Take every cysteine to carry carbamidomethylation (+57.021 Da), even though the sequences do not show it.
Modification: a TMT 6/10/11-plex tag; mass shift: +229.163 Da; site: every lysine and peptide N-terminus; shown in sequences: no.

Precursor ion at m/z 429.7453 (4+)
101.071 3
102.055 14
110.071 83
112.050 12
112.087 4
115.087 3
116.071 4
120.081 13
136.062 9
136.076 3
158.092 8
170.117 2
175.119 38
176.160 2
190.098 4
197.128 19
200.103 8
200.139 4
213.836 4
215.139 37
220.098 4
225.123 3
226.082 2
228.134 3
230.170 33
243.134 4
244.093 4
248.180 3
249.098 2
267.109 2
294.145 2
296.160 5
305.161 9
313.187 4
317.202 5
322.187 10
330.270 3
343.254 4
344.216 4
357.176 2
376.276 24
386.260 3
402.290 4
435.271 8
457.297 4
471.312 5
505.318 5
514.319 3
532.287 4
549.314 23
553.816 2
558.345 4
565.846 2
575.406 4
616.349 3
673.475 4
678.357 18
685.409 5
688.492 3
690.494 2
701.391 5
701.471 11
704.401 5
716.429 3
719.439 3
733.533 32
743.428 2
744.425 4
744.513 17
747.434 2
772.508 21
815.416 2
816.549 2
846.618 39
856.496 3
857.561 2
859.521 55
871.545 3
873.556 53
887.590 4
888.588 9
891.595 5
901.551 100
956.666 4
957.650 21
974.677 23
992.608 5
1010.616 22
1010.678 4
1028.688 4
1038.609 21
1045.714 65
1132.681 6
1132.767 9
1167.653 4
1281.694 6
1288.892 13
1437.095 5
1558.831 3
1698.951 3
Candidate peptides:
1. GGKAEHENLFR (99%)
Precursor mass error: +0.0 ppm | Explained intensity: 48% | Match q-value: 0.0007 | From protein: Partitioning defective 3 homolog (PARD3, Q8TEW0) | Position in protein: 309-319 | Order taken from the database: G1-G2
Peak labels:
mz,ion
102.055,immonium E
110.071,immonium H
112.087,immonium R-NH3
120.081,immonium F
158.092,y1-NH3
175.119,y1
230.170,tag ion
305.161,y2-NH3
322.187,y2
344.216,b2
357.176,internal ENL
435.271,y3
532.287,y4-NH3
549.314,y4
558.345,internal KAE
673.475,a3
678.357,y5
701.471,b3
744.513,a4
772.508,b4
815.416,y6
873.556,a5
901.551,b5
1010.616,a6
1038.609,b6
1167.653,b7
1281.694,b8

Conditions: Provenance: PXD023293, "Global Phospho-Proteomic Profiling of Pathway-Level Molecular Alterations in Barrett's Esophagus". The origin of the sample is Homo sapiens. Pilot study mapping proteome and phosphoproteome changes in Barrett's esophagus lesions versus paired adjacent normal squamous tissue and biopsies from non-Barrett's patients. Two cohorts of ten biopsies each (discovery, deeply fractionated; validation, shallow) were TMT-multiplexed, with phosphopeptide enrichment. Sample conditions: material: esophageal biopsy; multiplexed: Barrett's esophagus, paired adjacent normal and non-Barrett's control biopsies. The protease here was trypsin. Which instrument? Q Exactive HF-X. The software merged each recognised isotope cluster into one peak at charge 1.